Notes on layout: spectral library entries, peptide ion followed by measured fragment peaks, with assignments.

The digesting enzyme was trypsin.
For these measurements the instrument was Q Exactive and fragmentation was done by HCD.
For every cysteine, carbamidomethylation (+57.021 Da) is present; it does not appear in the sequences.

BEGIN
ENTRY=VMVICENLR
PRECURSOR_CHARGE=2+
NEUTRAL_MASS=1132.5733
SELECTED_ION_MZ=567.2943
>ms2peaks
129.1023/10; 136.0758/18; 142.0864/6; 143.1177/7
147.1130/9; 155.1179/35; 159.0765/11; 169.0970/6
171.1127/7; 173.1289/5; 175.1189/8 = y1; 185.1649/15 = internal VI-CO
187.0718/14; 187.1077/73; 203.1213/57 = a2; 213.1597/5 = internal VI
215.1025/8; 218.1502/13; 231.0931/2; 231.1161/61 = b2
235.1434/2; 258.1082/14; 279.1339/6; 285.1618/2
288.2026/8 = y2; 290.0810/2 = internal CE; 329.1833/2; 330.1289/5
330.1845/18 = b3; 346.1636/4 = y5++; 371.2251/2; 390.1985/2
402.2467/9 = y3; 402.7071/4 = y6++; 460.2786/2; 461.2087/2
471.2440/2; 531.2903/15 = y4; 571.3502/7; 589.3182/5
612.8217/2; 613.8199/4; 649.3444/3; 674.2929/5 = y5-NH3
684.3544/4; 688.3758/6; 689.3829/6; 691.3183/80 = y5
699.8342/2; 741.8648/9; 742.3759/7; 752.3715/4
797.8784/4; 804.4025/90 = y6; 886.4670/4; 887.4727/5
903.4714/100 = y7; 905.4621/8; 930.5142/7; 931.5171/11
932.5086/5; 935.4353/4; 1034.5100/16 = y8; 1062.5698/8
END
P(correct): 0.99

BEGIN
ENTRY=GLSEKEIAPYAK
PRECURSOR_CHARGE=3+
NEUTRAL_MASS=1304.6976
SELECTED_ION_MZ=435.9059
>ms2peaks
120.0811/4; 129.1025/50 = y1-H2O; 130.0864/9 = y1-NH3; 136.0756/8 = immonium Y
143.1180/82 = a2; 147.1129/15 = y1; 171.1131/15 = b2; 173.1286/16
175.1192/5; 185.1649/8; 189.0872/9 = internal SE-CO; 197.1289/4
200.1393/6 = y2-H2O; 201.1239/5 = y2-NH3; 217.0820/5 = internal SE; 218.1501/27 = y2
221.1284/5; 233.1284/16 = internal PY-CO; 239.6368/22 = y4++; 240.1349/18 = b3-H2O
258.1450/7 = b3; 261.1234/15 = internal PY; 261.1557/5; 329.1819/10
332.1605/20 = internal APY; 345.1768/5 = internal SEK; 356.2062/5; 365.2116/5
369.1755/5 = b4-H2O; 381.2134/19 = y3; 387.1870/4 = b4; 403.1984/4 = internal APYA
417.2465/9; 426.7694/10; 442.2678/6 = internal KEIA; 451.7520/5 = y8-NH3++
456.2101/7; 460.2645/22 = y8++; 474.2197/14 = internal SEKE; 478.2665/100 = y4
515.7854/4 = y9-H2O++; 516.3060/6; 531.2956/4; 549.3041/32 = y5
554.2831/9; 559.3056/9; 561.2953/4; 568.3040/35 = y10++
587.3026/7; 626.3154/10 = b6-H2O; 629.4019/5; 644.3251/26 = b6
657.3573/6; 658.3438/14; 662.3878/23 = y6; 690.3384/6
715.3605/7; 739.3959/6 = b7-H2O; 757.4092/20 = b7; 758.4220/4
773.4245/7 = y7-H2O; 791.4302/29 = y7; 803.4231/5; 919.5262/10 = y8
END
P(correct): 0.99

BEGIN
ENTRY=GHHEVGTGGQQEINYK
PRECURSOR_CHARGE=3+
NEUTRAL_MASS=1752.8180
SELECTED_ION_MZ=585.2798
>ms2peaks
129.1025/15 = y1-H2O; 130.0868/7 = y1-NH3; 136.0763/12 = immonium Y; 147.1129/15 = y1
168.0419/8; 186.0872/8 = internal GQ; 195.0878/14 = b2; 228.1333/10 = internal IN
310.1772/48 = y2; 314.1363/46 = b3-H2O; 359.6650/13 = b7++; 379.1722/15 = b8-H2O++
388.1781/12 = b8++; 388.7007/12 = y6-H2O++; 407.1922/17 = y3-NH3; 407.6855/16 = b9-H2O++
416.6922/20 = b9++; 424.2188/84 = y3; 425.2108/45; 444.2158/11
452.7325/17 = y7-H2O++; 461.1898/41 = b4; 480.7168/40 = b10++; 481.7328/15 = y8-NH3++
525.2270/12; 537.3038/81 = y4; 545.2492/12; 560.2583/44 = b5
579.6108/12 = parent-NH3+++; 589.2938/12; 617.2823/33 = b6; 648.3354/14 = y5-H2O
666.3474/100 = y5; 700.3155/37 = b7-H2O; 718.3248/13 = b7; 729.5704/14
757.3369/13 = b8-H2O; 775.3528/16 = b8; 777.3817/67 = y6-NH3; 794.4051/95 = y6
832.3680/48 = b9
END
P(correct): 0.99

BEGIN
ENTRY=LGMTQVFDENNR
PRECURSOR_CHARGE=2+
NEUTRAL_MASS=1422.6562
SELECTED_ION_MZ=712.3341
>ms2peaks
120.0808/5 = immonium F; 129.1023/7; 130.0860/4; 136.0759/10
141.0655/6; 143.1175/4 = a2; 147.1127/7; 159.0917/5
171.1127/6 = b2; 173.1287/7; 175.1192/6 = y1; 182.0813/6
183.1130/5; 199.1806/5; 201.1232/5; 205.0983/2
212.1033/3 = internal TQ-H2O; 228.1335/2 = internal QV; 230.1141/13 = internal TQ; 233.0957/5 = internal MT
248.1608/8; 257.1313/4; 269.1250/6; 272.1058/5
289.0976/2; 302.1529/5 = b3; 329.1836/4 = internal TQV; 362.2036/2
385.1927/6 = b4-H2O; 389.1812/6; 400.1649/4; 403.2039/17 = b4
419.2259/9; 496.2218/5; 502.2357/2 = y8-H2O++; 513.2505/2 = b5-H2O
514.2353/6 = b5-NH3; 531.2620/5 = b5; 532.2486/38 = y4; 544.2444/2
560.2761/6; 612.3176/4 = b6-H2O; 630.3307/2 = b6; 647.2750/32 = y5
662.3260/6; 663.3275/8; 749.3602/24; 777.3170/5 = y6-NH3
794.3430/100 = y6; 862.4438/15; 893.4117/75 = y7; 975.5426/7
976.5236/9; 980.5155/4; 1003.4547/7 = b9-H2O; 1004.4497/16 = b9-NH3
1007.4568/5; 1009.4565/2; 1021.4703/34 = b9; 1122.5155/31 = y9
1135.5432/9; 1136.5609/8; 1137.5422/4; 1310.5752/7 = y11
END
P(correct): 0.99

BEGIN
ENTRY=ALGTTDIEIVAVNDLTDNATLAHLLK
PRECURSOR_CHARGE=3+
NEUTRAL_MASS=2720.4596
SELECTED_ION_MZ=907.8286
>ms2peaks
129.1020/26 = y1-H2O; 136.0756/79; 147.1123/37 = y1; 157.1333/100 = a2
159.0910/24; 171.1128/25 = internal LG; 185.1283/55 = b2; 199.1804/42
228.0964/18; 228.1330/39; 242.1492/75 = b3; 249.1216/16
267.1347/24; 279.1339/18; 282.1805/16; 283.1407/18
299.1704/27; 325.1851/17 = b4-H2O; 329.1434/46 = internal VND; 329.1820/16
343.1986/18 = b4; 373.2805/19 = y3; 442.2290/15 = internal VNDL; 488.2359/24
510.3382/43 = y4; 560.2762/24; 581.3759/20 = y5; 599.2656/19
611.3047/16; 634.2996/15; 654.3351/17 = b7-H2O; 692.9750/16
698.3502/16; 749.3605/21; 756.3926/25; 769.9026/19 = y14++
783.3844/17 = b8-H2O; 801.3947/23 = b8; 805.3798/26; 806.4020/22
853.4261/20; 854.9632/23 = y16++; 896.4653/49 = b9-H2O; 900.4531/20
904.4786/52; 904.9979/21; 932.4392/18; 957.9973/24
958.4995/47; 980.5804/22 = y9; 1026.0597/20; 1032.4810/20
1039.5306/38; 1076.5231/20; 1083.5618/48; 1095.6155/53 = y10
1132.5593/23; 1162.0764/24; 1196.6686/93 = y11; 1197.6572/24
1303.5276/31; 1310.7408/23; 1538.8103/84 = y14; 1709.9231/20
END
P(correct): 0.99